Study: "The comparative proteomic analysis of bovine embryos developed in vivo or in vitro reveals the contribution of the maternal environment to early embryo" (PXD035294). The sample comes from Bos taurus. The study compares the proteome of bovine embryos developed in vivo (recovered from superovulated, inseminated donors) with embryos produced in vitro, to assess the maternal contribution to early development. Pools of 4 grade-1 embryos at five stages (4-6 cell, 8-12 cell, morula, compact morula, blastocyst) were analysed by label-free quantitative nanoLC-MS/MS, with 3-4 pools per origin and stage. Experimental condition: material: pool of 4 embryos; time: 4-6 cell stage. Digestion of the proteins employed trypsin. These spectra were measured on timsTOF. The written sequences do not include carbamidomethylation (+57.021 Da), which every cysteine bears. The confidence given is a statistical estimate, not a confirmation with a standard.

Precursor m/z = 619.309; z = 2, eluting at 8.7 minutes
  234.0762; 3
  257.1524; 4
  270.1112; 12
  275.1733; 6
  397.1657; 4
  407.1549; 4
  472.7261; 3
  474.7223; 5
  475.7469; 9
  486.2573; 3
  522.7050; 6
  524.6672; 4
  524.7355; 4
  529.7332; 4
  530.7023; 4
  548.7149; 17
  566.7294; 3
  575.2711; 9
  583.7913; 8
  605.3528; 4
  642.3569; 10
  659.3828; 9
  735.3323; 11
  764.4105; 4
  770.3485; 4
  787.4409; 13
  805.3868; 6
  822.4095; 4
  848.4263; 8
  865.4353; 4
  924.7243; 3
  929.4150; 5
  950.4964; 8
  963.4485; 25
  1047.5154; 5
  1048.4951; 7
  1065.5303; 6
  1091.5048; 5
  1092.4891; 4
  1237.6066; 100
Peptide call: ATDYQRLDQK (confidence 99%)
PTMs: none; Neutral mass: 1236.603 Da; Order not fixed by the main ion series: none
Peak identities: parent (1237.6066); b8 (963.4485); y6 (787.4409); b3-H2O (270.1112); b6 (735.3323); y5-NH3 (642.3569); y5 (659.3828); y7++ (475.7469); y9-NH3++ (575.2711); b7 (848.4263); y7 (950.4964); y9++ (583.7913); y8-NH3 (1048.4951); y2 (275.1733); y8 (1065.5303); b9 (1091.5048); y8-H2O (1047.5154); int. DYQ (407.1549); y4-NH3 (486.2573)